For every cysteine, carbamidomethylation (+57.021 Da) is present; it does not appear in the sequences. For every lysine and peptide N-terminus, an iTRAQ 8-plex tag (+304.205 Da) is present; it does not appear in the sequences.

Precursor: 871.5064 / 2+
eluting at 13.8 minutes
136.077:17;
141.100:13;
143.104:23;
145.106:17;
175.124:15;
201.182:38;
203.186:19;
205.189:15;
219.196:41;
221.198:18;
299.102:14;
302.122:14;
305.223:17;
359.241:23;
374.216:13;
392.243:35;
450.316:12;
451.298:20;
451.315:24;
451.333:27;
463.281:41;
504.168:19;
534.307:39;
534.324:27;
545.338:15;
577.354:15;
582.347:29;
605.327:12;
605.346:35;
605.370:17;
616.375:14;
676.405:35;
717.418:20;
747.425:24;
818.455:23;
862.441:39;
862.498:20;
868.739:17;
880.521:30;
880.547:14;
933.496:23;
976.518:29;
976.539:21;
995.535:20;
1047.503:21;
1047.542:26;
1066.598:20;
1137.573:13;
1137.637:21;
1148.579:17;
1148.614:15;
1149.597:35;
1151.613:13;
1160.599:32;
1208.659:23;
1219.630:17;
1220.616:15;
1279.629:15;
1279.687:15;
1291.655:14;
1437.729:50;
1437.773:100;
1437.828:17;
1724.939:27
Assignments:
y1 +K	451.315
y2 +M	582.347
y5 +ANL	880.521
y6 +D	995.535
y7 +A	1066.598
y8 +A	1137.637
y9 +A	1208.659
y10 +A	1279.687
b1 +S	392.243
b2 +A	463.281
b3 +A	534.324
b4 +A	605.346
b5 +A	676.405
b6 +A	747.425
b7 +D	862.441
b8 +A	933.496
b9 +N	1047.542
b10 +L	1160.599
b11 +M	1291.655
precursor-H2O++	862.498
Likeliest peptide: SAAAAADANLMK
Confidence: 99%
Other candidates: none
Formula: C60[13C]14H128N20[15N]2O23S
Mass error: +18.9 ppm
Explained intensity: 36%
Bonds covered: 11 of 11
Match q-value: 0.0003
Precursor neutral mass: 1740.998 Da

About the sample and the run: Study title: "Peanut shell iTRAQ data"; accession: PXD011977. The sample was taken from Arachis hypogaea. Sample details: run type: fraction series; material: shell; extract: high-pH reversed-phase peptide fraction; itraq channels: mixed treatment conditions. The protease here was trypsin. Spectra from TripleTOF 5600.